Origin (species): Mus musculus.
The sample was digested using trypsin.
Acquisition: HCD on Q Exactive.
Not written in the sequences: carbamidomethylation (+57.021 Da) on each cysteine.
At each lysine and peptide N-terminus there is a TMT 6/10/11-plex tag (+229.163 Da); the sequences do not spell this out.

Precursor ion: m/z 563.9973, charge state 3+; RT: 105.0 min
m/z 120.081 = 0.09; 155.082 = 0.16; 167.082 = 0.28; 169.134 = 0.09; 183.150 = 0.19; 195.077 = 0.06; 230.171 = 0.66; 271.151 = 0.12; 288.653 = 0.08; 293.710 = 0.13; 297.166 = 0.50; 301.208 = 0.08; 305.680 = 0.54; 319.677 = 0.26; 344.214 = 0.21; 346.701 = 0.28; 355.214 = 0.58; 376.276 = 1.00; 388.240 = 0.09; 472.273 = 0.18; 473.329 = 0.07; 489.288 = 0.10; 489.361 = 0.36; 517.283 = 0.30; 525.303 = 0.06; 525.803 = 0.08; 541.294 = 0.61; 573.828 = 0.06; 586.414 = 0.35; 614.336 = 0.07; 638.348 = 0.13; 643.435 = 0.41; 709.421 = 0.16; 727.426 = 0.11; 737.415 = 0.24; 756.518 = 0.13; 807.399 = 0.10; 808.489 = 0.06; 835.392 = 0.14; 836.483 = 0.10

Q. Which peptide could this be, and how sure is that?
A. NQS[Phospho]PVVLGPIK
Estimated confidence: 99%

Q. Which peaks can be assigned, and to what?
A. 376.28 y1 | 489.36 y2 | 586.41 y3 | 293.71 y3 2+ | 643.44 y4 | 756.52 y5 | 344.21 b1 | 472.27 b2 | 835.39 b5 | 541.29 b3-H3PO4 | 638.35 b4-H3PO4 | 737.42 b5-H3PO4 | 836.48 b6-H3PO4 | 807.40 a5 | 155.08 GP internal | 230.17 intact tag

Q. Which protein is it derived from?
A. Microtubule-associated protein 6 (Map6, Q7TSJ2), residues 830 to 840.

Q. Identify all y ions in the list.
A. y1, y2, y3, y4 and y5.

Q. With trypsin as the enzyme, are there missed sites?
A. No missed sites.